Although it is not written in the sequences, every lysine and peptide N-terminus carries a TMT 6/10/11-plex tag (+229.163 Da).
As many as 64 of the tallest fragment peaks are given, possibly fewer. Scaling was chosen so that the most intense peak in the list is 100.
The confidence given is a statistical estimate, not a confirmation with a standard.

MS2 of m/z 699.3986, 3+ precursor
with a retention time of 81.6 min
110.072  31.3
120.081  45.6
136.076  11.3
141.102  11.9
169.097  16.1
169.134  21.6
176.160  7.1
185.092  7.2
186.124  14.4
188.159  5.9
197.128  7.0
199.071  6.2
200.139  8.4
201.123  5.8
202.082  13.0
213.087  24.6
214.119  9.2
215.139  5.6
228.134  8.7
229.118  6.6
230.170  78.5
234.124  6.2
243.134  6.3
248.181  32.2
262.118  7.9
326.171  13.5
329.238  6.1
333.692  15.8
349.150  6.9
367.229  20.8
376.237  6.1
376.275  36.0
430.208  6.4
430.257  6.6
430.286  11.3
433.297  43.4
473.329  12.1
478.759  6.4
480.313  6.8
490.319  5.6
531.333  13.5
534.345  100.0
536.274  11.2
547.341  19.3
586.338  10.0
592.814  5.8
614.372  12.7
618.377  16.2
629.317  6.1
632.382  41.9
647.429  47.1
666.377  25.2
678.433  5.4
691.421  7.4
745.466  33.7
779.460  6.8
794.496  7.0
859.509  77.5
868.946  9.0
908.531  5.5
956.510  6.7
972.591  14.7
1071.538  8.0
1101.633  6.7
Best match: SITTLNIESNFITGK (0.99)
Modifications: only the fixed ones; Elemental formula: C88[13C]8H160N20[15N]2O29; Theoretical neutral mass: 2095.1931 Da; Mass error: -9.1 ppm; Cleavages seen: 13 of 14; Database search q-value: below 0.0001; Organism: Equus caballus; Observed mass: 2095.174 Da; Order not shown by the fragments: S1-I2
Interpreted peaks:
m/z 120.08: imm(F)
m/z 197.13: int. IT-H2O
m/z 200.14: int. LN-CO
m/z 202.08: int. SN
m/z 215.14: int. IT
m/z 228.13: int. LN
m/z 230.17: tag ion
m/z 234.12: int. NF-CO
m/z 243.13: int. IE
m/z 262.12: int. NF
m/z 349.15: int. SNF
m/z 376.28: y1
m/z 430.29: b2
m/z 433.30: y2
m/z 531.33: b3
m/z 534.35: y3
m/z 614.37: b4-H2O
m/z 632.38: b4
m/z 647.43: y4
m/z 745.47: b5
m/z 794.50: y5
m/z 859.51: b6
m/z 908.53: y6
m/z 972.59: b7
m/z 1101.63: b8

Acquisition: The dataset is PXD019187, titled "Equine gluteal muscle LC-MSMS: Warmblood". Material from Equus caballus was analysed. Experimental condition: strain: Warmblood; material: gluteus medius muscle; mixed groups: myofibrillar myopathy and control horses in one TMT10 set; extract: RIPA buffer protein extract, tryptic peptides. The sample was digested using trypsin. The spectra were recorded on Q Exactive HF.